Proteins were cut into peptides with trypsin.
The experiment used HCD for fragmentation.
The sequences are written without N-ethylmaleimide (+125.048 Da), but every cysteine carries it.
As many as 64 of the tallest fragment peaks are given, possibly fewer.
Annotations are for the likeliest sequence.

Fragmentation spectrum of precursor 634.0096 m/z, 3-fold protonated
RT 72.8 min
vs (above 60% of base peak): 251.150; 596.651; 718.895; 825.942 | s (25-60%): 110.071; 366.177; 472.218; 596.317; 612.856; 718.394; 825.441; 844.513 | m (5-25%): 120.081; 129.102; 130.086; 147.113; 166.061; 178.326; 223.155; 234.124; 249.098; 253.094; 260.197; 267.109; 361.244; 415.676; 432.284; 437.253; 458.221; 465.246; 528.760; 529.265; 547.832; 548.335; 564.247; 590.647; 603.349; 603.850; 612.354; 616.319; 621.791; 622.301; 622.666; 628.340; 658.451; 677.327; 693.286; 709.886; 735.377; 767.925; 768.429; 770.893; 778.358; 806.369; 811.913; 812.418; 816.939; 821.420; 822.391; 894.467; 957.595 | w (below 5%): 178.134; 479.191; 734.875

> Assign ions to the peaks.
110.071 immonium H, 129.102 y1-H2O, 130.086 y1-NH3, 147.113 y1, 223.155 a2, 249.098 internal EH-H2O, 251.150 b2, 253.094 internal HD, 260.197 y2, 267.109 internal EH, 361.244 y3, 366.177 b3, 432.284 y4, 437.253 a4, 465.246 b4, 472.218 b8^2+, 479.191 internal PDEH, 528.760 b9^2+, 529.265 b9^2+ isotope, 547.832 y10^2+, 548.335 y10^2+ isotope, 596.317 y16^3+, 603.349 y11-H2O^2+, 603.850 y11-H2O^2+ isotope, 612.354 y11^2+, 612.856 y11^2+ isotope, 621.791 b11^2+, 628.340 precursor-NH3^3+, 658.451 y6, 677.327 b6, 709.886 y13-NH3^2+, 718.394 y13^2+, 718.895 y13^2+ isotope, 734.875 b13^2+, 767.925 y14^2+, 768.429 y14^2+ isotope, 806.369 b7, 811.913 b15-H2O^2+, 812.418 b15-H2O^2+ isotope, 825.441 y15^2+, 825.942 y15^2+ isotope, 844.513 y8, 957.595 y9

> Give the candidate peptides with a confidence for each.
LHDVPDEHLGEILATLK
Chance of being right: 99%
Not ruled out: none found